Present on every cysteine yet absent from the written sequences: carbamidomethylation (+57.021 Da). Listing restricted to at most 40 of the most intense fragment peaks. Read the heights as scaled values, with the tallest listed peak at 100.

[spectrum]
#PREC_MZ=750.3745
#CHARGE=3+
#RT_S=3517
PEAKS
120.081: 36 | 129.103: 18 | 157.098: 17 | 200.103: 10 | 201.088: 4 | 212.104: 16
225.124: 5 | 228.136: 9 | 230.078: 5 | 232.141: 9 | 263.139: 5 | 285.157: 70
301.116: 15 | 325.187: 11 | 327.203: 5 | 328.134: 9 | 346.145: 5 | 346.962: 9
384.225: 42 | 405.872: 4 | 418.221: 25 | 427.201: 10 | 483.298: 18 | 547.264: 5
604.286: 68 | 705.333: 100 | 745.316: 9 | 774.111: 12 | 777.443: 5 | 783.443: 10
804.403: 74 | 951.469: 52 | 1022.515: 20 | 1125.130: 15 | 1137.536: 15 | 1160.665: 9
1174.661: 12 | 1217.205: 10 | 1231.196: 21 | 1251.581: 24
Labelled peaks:
| m/z | ion |
|---|---|
| 232.141 | y2 |
| 418.221 | y3 |
| 547.264 | y4 |
| 604.286 | y5 |
| 705.333 | y6 |
| 804.403 | y7 |
| 951.469 | y8 |
| 1022.515 | y9 |
| 1137.536 | y10 |
| 1251.581 | y11 |
| 228.136 | internal QV |
| 230.078 | internal ND |
| 301.116 | internal NDA |
| 327.203 | internal QVV |
| 120.081 | immonium F |
Proposed peptides:
1. (ac)-VQVVACLSVNDAFVTGEWGR (confident)
Formula: C99H153N27O31S
Theoretical neutral mass: 2248.0947 Da
Precursor mass error: +3.1 ppm
Share of listed intensity explained: 56%
Precursor neutral mass: 2248.102 Da
Residues whose order the peaks leave open: V1-V9, G19-R20

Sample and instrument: Taxon: Homo sapiens. Fragmentation technique: HCD.